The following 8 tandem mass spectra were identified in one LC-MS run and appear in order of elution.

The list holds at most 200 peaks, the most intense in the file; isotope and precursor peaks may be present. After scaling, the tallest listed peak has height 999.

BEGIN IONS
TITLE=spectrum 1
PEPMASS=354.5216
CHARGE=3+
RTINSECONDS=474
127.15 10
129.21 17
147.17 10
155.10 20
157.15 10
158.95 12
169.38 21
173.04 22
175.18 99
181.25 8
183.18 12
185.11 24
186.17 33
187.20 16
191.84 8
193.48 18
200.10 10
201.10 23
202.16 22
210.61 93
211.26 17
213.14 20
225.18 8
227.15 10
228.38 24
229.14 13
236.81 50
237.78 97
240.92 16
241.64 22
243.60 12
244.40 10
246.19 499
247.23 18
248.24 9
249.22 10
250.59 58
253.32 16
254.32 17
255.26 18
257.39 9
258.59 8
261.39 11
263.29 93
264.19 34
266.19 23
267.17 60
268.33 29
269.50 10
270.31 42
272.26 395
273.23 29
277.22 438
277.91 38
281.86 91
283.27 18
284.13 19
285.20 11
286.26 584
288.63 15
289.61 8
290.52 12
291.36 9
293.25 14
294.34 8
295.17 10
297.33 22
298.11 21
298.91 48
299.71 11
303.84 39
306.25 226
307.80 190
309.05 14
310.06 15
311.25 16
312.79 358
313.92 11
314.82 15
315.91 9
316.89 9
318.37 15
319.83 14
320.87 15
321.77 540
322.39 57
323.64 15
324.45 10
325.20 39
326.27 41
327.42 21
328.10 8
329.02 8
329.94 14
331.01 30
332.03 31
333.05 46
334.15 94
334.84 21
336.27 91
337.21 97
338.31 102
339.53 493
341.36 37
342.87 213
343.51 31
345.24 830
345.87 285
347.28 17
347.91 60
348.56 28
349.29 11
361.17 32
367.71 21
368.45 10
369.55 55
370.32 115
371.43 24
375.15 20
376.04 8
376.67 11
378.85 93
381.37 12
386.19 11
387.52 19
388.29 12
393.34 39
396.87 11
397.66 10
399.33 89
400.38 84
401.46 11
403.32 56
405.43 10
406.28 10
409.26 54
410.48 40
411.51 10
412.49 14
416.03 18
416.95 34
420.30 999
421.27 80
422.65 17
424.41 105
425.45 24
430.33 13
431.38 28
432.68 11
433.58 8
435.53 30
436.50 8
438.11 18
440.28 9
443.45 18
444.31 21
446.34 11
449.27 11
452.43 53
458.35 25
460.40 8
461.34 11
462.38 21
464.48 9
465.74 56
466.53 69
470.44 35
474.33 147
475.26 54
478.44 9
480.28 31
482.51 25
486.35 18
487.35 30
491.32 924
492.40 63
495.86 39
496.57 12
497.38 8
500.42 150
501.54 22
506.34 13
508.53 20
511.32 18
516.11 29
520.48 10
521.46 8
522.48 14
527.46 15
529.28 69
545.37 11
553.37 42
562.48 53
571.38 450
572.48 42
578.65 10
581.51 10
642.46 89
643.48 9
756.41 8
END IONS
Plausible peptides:
- LRETAANMR (99%)
Bond coverage: 7 of 8
Interpreted peaks:
- y1, 175.18
- y2, 306.25
- y3, 420.30
- y3(2+), 210.61
- y4, 491.32
- y4(2+), 246.19
- y5(2+), 281.86
- b2, 270.31
- b3, 399.33
- b4, 500.42
- b5, 571.38
- b5(2+), 286.26
- b6, 642.46
- b6(2+), 321.77
- b7(2+), 378.85
- y4-NH3, 474.33
- b5-H2O(2+), 277.22
- b6-H2O(2+), 312.79
- y3 13C, 421.27
- y4-NH3 13C, 475.26
- y4 13C, 492.40
- b4 13C, 501.54
- b5 13C, 572.48
- b6 13C, 643.48

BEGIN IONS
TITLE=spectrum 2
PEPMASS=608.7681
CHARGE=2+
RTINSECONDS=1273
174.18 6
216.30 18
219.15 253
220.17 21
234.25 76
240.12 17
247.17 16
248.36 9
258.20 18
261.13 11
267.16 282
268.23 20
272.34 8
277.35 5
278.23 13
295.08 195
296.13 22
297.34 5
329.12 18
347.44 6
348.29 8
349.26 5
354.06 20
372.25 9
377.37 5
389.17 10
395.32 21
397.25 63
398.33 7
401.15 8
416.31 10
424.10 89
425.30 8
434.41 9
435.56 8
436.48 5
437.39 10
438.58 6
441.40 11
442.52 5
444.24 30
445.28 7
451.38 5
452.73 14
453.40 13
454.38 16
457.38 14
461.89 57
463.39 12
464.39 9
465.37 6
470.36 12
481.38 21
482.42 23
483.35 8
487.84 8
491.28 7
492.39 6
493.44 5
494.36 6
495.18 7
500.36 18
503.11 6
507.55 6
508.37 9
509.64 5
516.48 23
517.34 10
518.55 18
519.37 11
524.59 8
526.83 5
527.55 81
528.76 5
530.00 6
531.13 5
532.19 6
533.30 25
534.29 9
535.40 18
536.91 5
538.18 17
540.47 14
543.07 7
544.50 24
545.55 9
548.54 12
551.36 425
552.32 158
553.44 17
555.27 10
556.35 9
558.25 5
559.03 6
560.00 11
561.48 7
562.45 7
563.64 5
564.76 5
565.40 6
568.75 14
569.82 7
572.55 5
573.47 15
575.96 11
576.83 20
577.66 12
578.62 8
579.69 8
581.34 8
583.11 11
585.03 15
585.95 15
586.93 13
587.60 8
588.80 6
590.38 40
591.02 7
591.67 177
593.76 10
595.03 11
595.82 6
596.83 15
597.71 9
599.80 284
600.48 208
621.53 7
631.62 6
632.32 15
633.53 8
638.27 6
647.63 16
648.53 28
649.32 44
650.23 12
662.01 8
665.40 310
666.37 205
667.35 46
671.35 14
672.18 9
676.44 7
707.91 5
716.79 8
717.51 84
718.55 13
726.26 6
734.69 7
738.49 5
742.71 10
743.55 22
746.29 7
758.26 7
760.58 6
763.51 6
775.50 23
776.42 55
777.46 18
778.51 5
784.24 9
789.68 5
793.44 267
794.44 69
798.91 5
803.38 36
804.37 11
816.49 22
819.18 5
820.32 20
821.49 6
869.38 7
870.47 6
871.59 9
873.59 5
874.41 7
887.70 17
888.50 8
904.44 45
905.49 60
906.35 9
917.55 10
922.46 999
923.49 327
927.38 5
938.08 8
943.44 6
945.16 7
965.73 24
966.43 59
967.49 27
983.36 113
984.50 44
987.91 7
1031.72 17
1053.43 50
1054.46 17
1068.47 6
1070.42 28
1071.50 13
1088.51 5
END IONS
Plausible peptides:
- YMEQNPGYSK (99%)
Bond coverage: 8 of 9
Interpreted peaks:
- y2, 234.25
- y3, 397.25
- y5, 551.36
- y6, 665.40
- y7, 793.44
- y8, 922.46
- y8(2+), 461.89
- y9(2+), 527.55
- b2, 295.08
- b3, 424.10
- b8, 983.36
- b9, 1070.42
- y5-H2O, 533.30
- y7-H2O, 775.50
- y7-NH3, 776.42
- y8-H2O, 904.44
- y8-NH3, 905.49
- b5-NH3, 649.32
- b7-NH3, 803.38
- b8-NH3, 966.43
- a2, 267.16
- precursor-H2O(2+), 599.80
- y3 13C, 398.33
- y5-H2O 13C, 534.29
- b5-NH3 13C, 650.23
- y7-NH3 13C, 777.46
- y7 13C, 794.44
- b7-NH3 13C, 804.37
- y8-NH3 13C, 906.35
- y8 13C, 923.49
- b8-NH3 13C, 967.49
- b8 13C, 984.50
- b9 13C, 1071.50

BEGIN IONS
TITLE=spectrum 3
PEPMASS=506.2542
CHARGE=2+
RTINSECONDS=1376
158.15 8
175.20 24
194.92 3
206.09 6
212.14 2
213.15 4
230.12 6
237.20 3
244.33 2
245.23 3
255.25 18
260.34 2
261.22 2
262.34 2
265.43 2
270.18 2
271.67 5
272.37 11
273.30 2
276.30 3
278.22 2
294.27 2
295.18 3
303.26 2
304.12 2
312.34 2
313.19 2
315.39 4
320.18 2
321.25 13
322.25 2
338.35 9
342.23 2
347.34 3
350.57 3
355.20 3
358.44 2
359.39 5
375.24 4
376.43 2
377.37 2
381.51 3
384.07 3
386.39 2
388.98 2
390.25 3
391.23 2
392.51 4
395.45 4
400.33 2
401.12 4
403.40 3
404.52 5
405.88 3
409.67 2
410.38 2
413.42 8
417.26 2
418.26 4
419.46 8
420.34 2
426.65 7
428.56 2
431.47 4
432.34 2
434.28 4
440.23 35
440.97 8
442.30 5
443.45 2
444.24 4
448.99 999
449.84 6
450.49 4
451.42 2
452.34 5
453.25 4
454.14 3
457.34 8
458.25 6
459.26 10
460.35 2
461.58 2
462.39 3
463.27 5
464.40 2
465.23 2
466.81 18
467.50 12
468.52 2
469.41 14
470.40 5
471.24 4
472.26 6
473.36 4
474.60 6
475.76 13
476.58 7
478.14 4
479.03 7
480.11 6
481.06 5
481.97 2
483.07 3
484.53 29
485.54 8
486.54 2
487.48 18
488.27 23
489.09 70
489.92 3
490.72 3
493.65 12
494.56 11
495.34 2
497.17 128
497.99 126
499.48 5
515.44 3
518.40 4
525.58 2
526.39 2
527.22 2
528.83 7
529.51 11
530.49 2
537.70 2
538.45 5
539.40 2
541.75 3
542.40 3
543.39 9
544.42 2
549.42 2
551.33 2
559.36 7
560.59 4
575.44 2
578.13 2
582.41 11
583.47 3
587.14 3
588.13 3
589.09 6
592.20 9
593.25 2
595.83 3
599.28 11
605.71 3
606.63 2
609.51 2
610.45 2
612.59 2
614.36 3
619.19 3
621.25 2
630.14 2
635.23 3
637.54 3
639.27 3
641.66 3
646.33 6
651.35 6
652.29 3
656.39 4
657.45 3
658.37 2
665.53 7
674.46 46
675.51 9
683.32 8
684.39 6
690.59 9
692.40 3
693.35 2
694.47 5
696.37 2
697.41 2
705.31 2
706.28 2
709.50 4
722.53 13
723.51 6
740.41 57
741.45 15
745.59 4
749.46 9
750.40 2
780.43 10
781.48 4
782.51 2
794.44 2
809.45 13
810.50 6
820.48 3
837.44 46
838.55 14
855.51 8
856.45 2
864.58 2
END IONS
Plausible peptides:
- DRGTLMYR (99%)
Bond coverage: 4 of 7
Interpreted peaks:
- y1, 175.20
- y6, 740.41
- y7(2+), 448.99
- b6, 674.46
- b7, 837.44
- precursor-H2O(2+), 497.17
- b6 13C, 675.51
- y6 13C, 741.45
- b7 13C, 838.55

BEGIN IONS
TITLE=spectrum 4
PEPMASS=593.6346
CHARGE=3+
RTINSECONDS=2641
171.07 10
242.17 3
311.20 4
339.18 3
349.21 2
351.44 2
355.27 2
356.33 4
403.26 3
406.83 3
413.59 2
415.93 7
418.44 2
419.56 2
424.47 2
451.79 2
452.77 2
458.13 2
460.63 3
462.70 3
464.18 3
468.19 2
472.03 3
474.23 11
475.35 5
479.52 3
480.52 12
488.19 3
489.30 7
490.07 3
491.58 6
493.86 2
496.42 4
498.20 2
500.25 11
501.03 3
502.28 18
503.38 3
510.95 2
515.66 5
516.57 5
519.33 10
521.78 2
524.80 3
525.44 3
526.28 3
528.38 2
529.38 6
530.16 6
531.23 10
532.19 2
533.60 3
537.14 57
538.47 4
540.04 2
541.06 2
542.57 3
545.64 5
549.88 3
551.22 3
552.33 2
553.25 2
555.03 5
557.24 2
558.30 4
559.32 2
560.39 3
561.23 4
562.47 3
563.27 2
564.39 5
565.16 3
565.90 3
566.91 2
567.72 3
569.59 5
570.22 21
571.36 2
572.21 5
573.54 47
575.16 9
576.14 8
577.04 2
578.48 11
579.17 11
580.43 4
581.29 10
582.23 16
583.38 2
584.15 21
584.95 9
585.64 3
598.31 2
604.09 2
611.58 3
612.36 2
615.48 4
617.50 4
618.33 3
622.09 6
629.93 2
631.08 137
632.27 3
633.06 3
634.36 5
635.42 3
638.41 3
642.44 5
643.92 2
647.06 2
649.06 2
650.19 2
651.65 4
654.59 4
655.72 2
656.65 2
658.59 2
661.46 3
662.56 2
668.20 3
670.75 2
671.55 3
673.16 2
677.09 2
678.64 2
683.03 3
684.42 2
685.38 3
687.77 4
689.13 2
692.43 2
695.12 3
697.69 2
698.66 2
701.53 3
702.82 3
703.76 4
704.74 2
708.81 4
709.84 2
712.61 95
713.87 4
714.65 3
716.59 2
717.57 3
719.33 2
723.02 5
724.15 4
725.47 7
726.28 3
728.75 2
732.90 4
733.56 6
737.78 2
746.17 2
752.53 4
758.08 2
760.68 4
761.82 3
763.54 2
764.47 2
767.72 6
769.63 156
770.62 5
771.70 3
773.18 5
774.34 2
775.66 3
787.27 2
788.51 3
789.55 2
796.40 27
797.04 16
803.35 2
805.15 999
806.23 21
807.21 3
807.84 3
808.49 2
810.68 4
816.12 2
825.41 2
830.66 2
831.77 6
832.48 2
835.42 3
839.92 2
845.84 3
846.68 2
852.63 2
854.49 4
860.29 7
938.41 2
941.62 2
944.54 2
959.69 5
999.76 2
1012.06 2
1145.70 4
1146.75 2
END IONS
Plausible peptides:
- AVANYDSVEEGEKLVR (90%)
Bond coverage: 6 of 15
Interpreted peaks:
- y10(2+), 573.54
- y11(2+), 631.08
- y12(2+), 712.61
- y13(2+), 769.63
- y14(2+), 805.15
- y14(3+), 537.14
- y15(3+), 570.22

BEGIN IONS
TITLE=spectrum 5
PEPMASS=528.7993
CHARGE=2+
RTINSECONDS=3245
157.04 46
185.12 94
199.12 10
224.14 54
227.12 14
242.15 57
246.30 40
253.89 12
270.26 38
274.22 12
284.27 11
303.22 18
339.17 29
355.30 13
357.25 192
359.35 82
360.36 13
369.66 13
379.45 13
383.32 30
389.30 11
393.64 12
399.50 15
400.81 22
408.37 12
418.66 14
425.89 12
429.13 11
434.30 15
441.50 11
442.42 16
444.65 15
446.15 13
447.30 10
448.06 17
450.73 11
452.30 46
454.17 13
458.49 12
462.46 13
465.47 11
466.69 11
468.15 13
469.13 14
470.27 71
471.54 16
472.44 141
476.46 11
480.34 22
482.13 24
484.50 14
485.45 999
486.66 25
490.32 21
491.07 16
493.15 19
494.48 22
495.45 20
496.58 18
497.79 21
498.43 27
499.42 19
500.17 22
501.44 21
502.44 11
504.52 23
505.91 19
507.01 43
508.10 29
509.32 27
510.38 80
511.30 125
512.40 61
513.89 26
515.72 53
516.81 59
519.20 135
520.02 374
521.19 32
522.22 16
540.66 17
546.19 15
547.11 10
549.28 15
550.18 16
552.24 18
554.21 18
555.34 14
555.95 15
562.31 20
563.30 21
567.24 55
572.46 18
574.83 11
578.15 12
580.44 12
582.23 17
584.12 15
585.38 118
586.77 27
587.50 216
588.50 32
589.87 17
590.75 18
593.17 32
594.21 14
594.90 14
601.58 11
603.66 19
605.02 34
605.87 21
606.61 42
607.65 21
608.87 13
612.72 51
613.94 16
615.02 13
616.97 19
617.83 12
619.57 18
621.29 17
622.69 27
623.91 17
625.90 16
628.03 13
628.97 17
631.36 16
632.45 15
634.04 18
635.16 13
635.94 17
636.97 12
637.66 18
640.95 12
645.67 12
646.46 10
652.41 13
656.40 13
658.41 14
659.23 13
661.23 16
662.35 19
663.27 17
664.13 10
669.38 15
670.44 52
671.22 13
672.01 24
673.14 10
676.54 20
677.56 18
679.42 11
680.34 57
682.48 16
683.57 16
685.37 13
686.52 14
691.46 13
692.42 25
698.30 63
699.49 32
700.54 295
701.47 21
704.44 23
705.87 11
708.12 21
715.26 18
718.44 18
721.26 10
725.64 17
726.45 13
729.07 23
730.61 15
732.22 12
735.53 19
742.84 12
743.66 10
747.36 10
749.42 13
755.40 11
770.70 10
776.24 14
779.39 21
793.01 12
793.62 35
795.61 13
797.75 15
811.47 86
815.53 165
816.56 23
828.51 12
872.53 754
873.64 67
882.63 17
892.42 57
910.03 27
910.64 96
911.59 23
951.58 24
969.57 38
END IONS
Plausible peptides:
- SPGDLDILVK (99%)
Bond coverage: 9 of 9
Interpreted peaks:
- y2, 246.30
- y3, 359.35
- y4, 472.44
- y5, 587.50
- y6, 700.54
- y7, 815.53
- y8, 872.53
- y9, 969.57
- y9(2+), 485.45
- b2, 185.12
- b3, 242.15
- b4, 357.25
- b5, 470.27
- b6, 585.38
- b7, 698.30
- b8, 811.47
- b9, 910.64
- y9-H2O, 951.58
- b3-H2O, 224.14
- b4-H2O, 339.17
- b5-H2O, 452.30
- b6-H2O, 567.24
- b7-H2O, 680.34
- a7, 670.44
- precursor-H2O(2+), 520.02
- y3 13C, 360.36
- y5 13C, 588.50
- b7 13C, 699.49
- y6 13C, 701.47
- y7 13C, 816.56
- y8 13C, 873.64
- b9 13C, 911.59

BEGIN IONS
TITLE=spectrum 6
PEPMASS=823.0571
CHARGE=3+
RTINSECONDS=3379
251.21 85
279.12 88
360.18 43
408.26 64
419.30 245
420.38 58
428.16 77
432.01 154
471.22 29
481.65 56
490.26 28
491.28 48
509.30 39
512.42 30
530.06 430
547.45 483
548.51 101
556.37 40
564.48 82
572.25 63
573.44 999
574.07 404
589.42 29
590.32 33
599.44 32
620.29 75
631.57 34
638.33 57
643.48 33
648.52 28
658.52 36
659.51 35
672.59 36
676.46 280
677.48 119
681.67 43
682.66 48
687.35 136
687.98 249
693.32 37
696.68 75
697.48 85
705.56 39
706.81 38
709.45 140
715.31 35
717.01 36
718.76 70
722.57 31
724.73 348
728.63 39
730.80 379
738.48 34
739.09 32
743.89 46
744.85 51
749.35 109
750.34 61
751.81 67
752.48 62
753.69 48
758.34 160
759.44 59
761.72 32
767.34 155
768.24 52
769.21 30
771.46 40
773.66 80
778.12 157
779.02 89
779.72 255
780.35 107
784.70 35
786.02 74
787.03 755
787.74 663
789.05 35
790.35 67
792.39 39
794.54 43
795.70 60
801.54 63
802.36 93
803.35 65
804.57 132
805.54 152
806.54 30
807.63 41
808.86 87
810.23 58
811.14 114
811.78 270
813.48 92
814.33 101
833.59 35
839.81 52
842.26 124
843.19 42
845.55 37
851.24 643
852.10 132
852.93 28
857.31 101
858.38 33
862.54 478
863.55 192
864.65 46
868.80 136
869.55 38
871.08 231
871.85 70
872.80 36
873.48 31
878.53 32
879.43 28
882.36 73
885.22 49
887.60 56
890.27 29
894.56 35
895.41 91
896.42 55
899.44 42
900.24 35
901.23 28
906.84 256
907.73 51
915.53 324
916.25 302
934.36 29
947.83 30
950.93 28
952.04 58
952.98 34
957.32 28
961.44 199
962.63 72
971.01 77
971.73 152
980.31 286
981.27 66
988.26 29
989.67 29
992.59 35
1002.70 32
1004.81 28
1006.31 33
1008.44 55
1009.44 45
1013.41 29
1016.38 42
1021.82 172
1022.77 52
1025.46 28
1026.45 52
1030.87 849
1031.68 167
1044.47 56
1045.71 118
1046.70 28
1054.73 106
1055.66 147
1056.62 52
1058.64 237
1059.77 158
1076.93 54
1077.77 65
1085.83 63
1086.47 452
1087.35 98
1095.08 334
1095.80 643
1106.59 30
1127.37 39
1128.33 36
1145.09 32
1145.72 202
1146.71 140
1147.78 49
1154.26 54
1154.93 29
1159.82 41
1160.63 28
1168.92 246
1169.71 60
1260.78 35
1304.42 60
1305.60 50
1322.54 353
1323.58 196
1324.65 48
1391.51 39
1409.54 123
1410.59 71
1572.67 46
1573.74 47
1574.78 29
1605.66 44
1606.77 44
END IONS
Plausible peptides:
- MFETEEKPNTDSPVWEKPFR (99%)
Bond coverage: 16 of 19
Interpreted peaks:
- y3, 419.30
- y4, 547.45
- y5, 676.46
- y6, 862.54
- y6(2+), 432.01
- y8, 1058.64
- y8(2+), 530.06
- y9, 1145.72
- y9(2+), 573.44
- y10, 1260.78
- y13(2+), 787.03
- y14(2+), 851.24
- y15(2+), 915.53
- y16(2+), 980.31
- y17(2+), 1030.87
- y18(2+), 1095.08
- y18(3+), 730.80
- y19(2+), 1168.92
- y19(3+), 779.72
- b2, 279.12
- b3, 408.26
- b4, 509.30
- b5, 638.33
- b6, 767.34
- b7, 895.41
- b8, 992.59
- b9, 1106.59
- b11, 1322.54
- b12, 1409.54
- y13-H2O(2+), 778.12
- b4-H2O, 491.28
- b5-H2O, 620.29
- b6-H2O, 749.35
- a2, 251.21
- y3 13C, 420.38
- y4 13C, 548.51
- y5 13C, 677.48
- b6-H2O 13C, 750.34
- b6 13C, 768.24
- y6 13C, 863.55
- y8 13C, 1059.77
- y9 13C, 1146.71
- b11 13C, 1323.58
- b12 13C, 1410.59

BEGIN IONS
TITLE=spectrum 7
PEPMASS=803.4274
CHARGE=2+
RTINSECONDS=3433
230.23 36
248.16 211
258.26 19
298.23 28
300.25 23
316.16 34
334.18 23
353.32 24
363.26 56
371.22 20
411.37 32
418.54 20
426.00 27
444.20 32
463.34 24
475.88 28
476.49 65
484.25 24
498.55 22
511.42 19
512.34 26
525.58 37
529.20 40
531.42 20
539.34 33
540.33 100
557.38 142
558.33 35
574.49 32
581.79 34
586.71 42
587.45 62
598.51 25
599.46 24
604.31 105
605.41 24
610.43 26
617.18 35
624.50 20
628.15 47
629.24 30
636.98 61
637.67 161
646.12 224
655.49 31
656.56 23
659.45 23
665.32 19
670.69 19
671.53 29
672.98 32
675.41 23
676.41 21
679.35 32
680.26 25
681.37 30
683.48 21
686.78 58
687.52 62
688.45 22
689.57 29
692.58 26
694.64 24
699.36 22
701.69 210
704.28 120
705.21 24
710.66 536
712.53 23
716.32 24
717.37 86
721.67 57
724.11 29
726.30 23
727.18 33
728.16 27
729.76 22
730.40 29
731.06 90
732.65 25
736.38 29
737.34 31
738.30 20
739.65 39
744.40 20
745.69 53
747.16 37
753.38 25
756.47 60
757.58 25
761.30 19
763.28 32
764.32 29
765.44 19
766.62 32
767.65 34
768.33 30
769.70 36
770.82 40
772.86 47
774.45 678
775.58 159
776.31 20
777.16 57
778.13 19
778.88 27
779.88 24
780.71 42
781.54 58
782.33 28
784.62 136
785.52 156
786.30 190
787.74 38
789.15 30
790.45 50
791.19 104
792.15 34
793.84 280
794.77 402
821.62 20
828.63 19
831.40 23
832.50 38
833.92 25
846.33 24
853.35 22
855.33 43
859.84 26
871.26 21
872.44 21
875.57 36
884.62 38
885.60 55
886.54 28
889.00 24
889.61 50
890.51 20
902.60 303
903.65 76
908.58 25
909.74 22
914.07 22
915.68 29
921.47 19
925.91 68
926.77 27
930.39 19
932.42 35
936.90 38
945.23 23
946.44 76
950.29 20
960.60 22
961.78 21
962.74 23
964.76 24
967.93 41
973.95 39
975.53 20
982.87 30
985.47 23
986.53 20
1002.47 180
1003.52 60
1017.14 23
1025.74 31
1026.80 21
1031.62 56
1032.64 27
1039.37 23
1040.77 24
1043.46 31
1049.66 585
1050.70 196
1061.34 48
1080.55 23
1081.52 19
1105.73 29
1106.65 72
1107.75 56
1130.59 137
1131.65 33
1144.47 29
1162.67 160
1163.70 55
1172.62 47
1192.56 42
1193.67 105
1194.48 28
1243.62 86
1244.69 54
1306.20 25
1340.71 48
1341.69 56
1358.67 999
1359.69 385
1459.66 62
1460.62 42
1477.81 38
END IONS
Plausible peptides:
- GEEQIFKGLQLDTK (99%)
Bond coverage: 12 of 13
Interpreted peaks:
- y2, 248.16
- y3, 363.26
- y5, 604.31
- y6, 717.37
- y7, 774.45
- y8, 902.60
- y9, 1049.66
- y10, 1162.67
- y11(2+), 646.12
- y12(2+), 710.66
- b3, 316.16
- b4, 444.20
- b5, 557.38
- b6, 704.28
- b7, 832.50
- b9, 1002.47
- b10, 1130.59
- b11, 1243.62
- b12, 1358.67
- b13, 1459.66
- y6-H2O, 699.36
- y7-H2O, 756.47
- y9-H2O, 1031.62
- b5-H2O, 539.34
- b5-NH3, 540.33
- b8-NH3, 872.44
- b9-NH3, 985.47
- b12-H2O, 1340.71
- b12-NH3, 1341.69
- precursor-H2O(2+), 794.77
- b5 13C, 558.33
- y5 13C, 605.41
- b6 13C, 705.21
- y7-H2O 13C, 757.58
- y7 13C, 775.58
- y8 13C, 903.65
- b9 13C, 1003.52
- y9 13C, 1050.70
- b10 13C, 1131.65
- y10 13C, 1163.70
- b11 13C, 1244.69
- b12 13C, 1359.69
- b13 13C, 1460.62

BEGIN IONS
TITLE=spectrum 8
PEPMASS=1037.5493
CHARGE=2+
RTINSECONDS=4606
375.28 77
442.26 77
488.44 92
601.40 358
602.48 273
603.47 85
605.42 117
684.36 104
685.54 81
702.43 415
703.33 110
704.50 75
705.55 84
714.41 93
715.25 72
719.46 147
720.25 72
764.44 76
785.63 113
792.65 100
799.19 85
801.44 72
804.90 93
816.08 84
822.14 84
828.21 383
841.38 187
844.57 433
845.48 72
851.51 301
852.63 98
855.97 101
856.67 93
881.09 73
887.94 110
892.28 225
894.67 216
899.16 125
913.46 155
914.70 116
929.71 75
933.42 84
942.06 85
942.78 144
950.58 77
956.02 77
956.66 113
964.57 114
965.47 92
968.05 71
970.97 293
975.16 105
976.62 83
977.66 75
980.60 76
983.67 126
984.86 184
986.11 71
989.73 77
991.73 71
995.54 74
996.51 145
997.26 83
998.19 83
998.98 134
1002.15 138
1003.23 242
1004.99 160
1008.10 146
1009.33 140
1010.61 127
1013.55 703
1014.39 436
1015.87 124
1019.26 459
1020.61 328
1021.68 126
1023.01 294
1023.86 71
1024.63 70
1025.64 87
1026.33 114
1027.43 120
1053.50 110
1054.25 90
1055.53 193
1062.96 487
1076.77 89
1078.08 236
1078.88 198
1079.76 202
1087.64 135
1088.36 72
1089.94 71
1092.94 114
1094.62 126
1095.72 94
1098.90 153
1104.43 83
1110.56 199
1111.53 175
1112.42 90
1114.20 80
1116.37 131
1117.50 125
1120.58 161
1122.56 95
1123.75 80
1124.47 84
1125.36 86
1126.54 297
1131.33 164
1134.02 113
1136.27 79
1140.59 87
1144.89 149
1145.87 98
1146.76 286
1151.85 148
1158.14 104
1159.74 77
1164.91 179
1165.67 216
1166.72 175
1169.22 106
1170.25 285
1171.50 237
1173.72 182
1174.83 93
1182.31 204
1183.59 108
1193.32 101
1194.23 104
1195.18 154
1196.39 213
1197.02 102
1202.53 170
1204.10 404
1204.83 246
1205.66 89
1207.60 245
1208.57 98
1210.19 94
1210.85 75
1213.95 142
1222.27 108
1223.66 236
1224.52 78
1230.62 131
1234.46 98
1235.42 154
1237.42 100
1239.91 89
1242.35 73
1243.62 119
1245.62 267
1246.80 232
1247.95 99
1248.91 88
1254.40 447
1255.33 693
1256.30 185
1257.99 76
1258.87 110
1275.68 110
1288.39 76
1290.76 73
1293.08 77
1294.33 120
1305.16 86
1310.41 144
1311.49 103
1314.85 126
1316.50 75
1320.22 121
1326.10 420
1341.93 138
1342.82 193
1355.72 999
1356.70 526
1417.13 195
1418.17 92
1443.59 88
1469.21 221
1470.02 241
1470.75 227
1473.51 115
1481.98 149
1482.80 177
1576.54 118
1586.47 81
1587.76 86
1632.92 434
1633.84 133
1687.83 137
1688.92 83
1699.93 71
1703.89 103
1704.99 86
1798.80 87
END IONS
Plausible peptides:
- AADIAYNPFFLSYIIVEK (90%)
Bond coverage: 11 of 17
Interpreted peaks:
- y3, 375.28
- y4, 488.44
- y5, 601.40
- y6, 764.44
- y7, 851.51
- y8, 964.57
- y10, 1258.87
- y11, 1355.72
- y13, 1632.92
- y14, 1703.89
- b5, 442.26
- b6, 605.42
- b7, 719.46
- b10, 1110.56
- b11, 1223.66
- b15, 1699.93
- b7-NH3, 702.43
- b7-NH3 13C, 703.33
- y7 13C, 852.63
- b11 13C, 1224.52
- y11 13C, 1356.70
- y13 13C, 1633.84
- y14 13C, 1704.99

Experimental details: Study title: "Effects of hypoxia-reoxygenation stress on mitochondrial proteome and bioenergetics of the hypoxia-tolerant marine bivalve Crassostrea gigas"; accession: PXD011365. The sample was sourced from Magallana gigas. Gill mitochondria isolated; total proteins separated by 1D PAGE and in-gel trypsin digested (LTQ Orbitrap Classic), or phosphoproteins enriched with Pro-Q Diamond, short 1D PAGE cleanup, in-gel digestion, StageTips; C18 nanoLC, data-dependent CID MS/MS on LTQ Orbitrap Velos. Experimental condition: material: gill mitochondria. Digested with trypsin. The experiment used CID for fragmentation. The fragment scans are low resolution (about ±0.5 m/z).